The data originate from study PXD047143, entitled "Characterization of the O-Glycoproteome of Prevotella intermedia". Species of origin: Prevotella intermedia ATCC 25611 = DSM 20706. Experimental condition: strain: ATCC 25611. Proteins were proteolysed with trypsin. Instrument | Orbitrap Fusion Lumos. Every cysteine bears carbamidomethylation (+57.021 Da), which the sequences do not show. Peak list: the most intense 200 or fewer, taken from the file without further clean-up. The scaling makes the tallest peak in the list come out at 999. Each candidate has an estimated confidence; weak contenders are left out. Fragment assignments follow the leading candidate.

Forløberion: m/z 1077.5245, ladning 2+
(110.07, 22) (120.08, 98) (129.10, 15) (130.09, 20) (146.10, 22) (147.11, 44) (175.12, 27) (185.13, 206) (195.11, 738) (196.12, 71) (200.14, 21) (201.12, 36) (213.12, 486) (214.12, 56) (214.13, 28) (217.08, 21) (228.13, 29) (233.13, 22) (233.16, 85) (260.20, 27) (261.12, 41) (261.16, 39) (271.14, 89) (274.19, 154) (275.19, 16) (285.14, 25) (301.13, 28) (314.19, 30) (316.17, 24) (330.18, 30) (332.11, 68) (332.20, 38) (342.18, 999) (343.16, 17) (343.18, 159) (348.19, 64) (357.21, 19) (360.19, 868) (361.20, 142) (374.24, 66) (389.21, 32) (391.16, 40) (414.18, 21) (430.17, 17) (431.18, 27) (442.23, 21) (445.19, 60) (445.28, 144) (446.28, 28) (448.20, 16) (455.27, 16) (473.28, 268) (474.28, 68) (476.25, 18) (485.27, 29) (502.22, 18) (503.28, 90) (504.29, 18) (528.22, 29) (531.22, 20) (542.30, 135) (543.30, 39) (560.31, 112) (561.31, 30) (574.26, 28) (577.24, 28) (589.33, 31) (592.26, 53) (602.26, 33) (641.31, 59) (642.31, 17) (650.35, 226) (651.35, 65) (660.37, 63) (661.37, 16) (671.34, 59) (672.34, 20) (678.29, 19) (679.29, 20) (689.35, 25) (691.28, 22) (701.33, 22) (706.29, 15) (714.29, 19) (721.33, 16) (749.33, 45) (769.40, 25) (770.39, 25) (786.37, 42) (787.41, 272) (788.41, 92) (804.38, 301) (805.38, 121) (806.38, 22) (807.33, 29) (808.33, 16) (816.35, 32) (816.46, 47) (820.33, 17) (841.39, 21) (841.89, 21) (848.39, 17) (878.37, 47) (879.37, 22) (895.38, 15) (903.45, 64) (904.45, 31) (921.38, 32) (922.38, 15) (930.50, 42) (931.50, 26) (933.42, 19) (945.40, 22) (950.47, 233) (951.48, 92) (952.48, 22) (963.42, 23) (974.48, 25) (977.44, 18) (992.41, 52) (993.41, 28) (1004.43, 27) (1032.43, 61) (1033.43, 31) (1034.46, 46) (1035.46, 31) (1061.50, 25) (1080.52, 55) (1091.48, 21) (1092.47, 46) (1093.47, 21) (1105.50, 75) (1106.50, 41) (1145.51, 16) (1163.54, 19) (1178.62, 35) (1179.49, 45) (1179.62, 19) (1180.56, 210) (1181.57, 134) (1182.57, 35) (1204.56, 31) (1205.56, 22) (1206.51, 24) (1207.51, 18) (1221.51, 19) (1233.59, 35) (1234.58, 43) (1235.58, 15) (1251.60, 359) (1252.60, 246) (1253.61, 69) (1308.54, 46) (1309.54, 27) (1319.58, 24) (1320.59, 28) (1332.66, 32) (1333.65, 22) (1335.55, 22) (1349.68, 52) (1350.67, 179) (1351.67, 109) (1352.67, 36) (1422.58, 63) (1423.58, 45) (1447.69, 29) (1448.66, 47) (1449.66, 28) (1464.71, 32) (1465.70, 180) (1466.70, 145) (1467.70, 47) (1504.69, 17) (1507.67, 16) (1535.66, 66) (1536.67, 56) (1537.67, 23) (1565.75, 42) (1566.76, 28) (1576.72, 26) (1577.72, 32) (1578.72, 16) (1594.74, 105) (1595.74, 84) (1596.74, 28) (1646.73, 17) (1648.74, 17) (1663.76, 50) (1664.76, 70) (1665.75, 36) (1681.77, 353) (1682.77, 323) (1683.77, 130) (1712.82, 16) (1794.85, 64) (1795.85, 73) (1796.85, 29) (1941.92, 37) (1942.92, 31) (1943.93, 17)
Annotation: {"147.11": "y1", "260.20": "y2", "374.24": "y3", "503.28": "y4", "650.35": "y5", "787.41": "y6", "950.47": "y7", "1180.56": "y9", "1251.60": "y10", "1350.67": "y11", "1465.70": "y12", "1594.74": "y13", "1681.77": "y14", "841.39": "y14++", "1794.85": "y15", "1941.92": "y16", "213.12": "b2", "360.19": "b3", "473.28": "b4", "560.31": "b5", "689.35": "b6", "804.38": "b7", "903.45": "b8", "974.48": "b9", "1204.56": "b11", "1504.69": "b13", "129.10": "y1-H2O", "130.09": "y1-NH3", "357.21": "y3-NH3", "485.27": "y4-H2O", "769.40": "y6-H2O", "770.39": "y6-NH3", "1061.50": "y8-H2O", "1163.54": "y9-NH3", "1233.59": "y10-H2O", "1234.58": "y10-NH3", "1332.66": "y11-H2O", "1447.69": "y12-H2O", "1448.66": "y12-NH3", "1576.72": "y13-H2O", "1577.72": "y13-NH3", "1663.76": "y14-H2O", "1664.76": "y14-NH3", "195.11": "b2-H2O", "342.18": "b3-H2O", "455.27": "b4-H2O", "542.30": "b5-H2O", "671.34": "b6-H2O", "786.37": "b7-H2O", "185.13": "a2", "332.20": "a3", "445.28": "a4", "200.14": "int(NI-CO)", "201.12": "int(IS)", "217.08": "int(SE)", "228.13": "int(NI)", "233.16": "int(FI-CO)", "261.16": "int(FI)", "285.14": "int(HF)", "301.13": "int(YH)", "330.18": "int(SFI-H2O)", "332.11": "int(SED)", "348.19": "int(SFI)", "391.16": "int(FEN)", "414.18": "int(HFE)", "430.17": "int(EYH)", "431.18": "int(SEDV)", "445.19": "int(ISED)", "448.20": "int(YHF)", "528.22": "int(HFEN)", "531.22": "int(TEYH)", "577.24": "int(EYHF)", "110.07": "H immonium", "120.08": "F immonium", "196.12": "b2-H2O iso1", "214.13": "b2 iso1", "343.18": "b3-H2O iso1", "361.20": "b3 iso1", "446.28": "a4 iso1", "474.28": "b4 iso1", "504.29": "y4 iso1", "543.30": "b5-H2O iso1", "561.31": "b5 iso1", "651.35": "y5 iso1", "672.34": "b6-H2O iso1", "788.41": "y6 iso1", "805.38": "b7 iso1", "806.38": "b7 iso2", "841.89": "y14++ iso1", "904.45": "b8 iso1", "951.48": "y7 iso1", "952.48": "y7 iso2", "1181.57": "y9 iso1", "1182.57": "y9 iso2", "1205.56": "b11 iso1", "1235.58": "y10-NH3 iso1", "1252.60": "y10 iso1", "1253.61": "y10 iso2", "1333.65": "y11-H2O iso1", "1351.67": "y11 iso1", "1352.67": "y11 iso2", "1449.66": "y12-NH3 iso1", "1466.70": "y12 iso1", "1467.70": "y12 iso2", "1578.72": "y13-NH3 iso1", "1595.74": "y13 iso1", "1596.74": "y13 iso2", "1665.75": "y14-NH3 iso1", "1682.77": "y14 iso1", "1683.77": "y14 iso2", "1795.85": "y15 iso1", "1796.85": "y15 iso2", "1942.92": "y16 iso1", "1943.93": "y16 iso2"}
Proposed peptide: (+26.02)-VSFISEDVATEYHFENIK [90%]
Modifications: an acetaldehyde adduct on the N-terminus
Intensity explained: 80%
Cleavages seen: 15 of 17
Neutral mass: 2153.034 Da
Order taken from the database: V1-S2, T10-E11